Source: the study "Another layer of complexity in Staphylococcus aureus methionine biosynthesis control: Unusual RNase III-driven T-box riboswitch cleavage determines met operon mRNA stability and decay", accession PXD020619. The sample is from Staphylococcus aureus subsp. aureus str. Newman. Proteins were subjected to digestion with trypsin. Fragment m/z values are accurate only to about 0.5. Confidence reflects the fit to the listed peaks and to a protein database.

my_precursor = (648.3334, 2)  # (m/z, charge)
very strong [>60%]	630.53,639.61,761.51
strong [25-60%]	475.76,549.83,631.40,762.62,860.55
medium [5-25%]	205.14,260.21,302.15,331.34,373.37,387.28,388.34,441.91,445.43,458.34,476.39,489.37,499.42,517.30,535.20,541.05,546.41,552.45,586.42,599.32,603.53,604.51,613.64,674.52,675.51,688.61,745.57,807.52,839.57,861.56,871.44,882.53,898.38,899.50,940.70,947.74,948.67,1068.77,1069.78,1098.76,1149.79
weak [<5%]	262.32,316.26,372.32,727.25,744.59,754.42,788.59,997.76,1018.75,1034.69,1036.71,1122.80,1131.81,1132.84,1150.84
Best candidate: FGGSSVSNATQIK [almost certain]
Modifications: none
Precursor error: +0.4 ppm
Cleavages seen: 8 of 12
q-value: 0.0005
Species: Staphylococcus aureus
Residues the ladder does not order: F1-G2, N8-A9, I12-K13
Identified fragments:
| m/z | ion |
|---|---|
| 205.14 | b2 |
| 260.21 | y2 |
| 262.32 | b3 |
| 331.34 | b4-H2O |
| 372.32 | y7-H2O++ |
| 388.34 | y3 |
| 489.37 | y4 |
| 517.30 | b6-H2O |
| 535.20 | b6 |
| 546.41 | y11++ |
| 639.61 | precursor-H2O++ |
| 674.52 | y6 |
| 675.51 | y6 isotope |
| 761.51 | y7 |
| 762.62 | y7 isotope |
| 807.52 | b9 |
| 860.55 | y8 |
| 861.56 | y8 isotope |
| 1034.69 | y10 |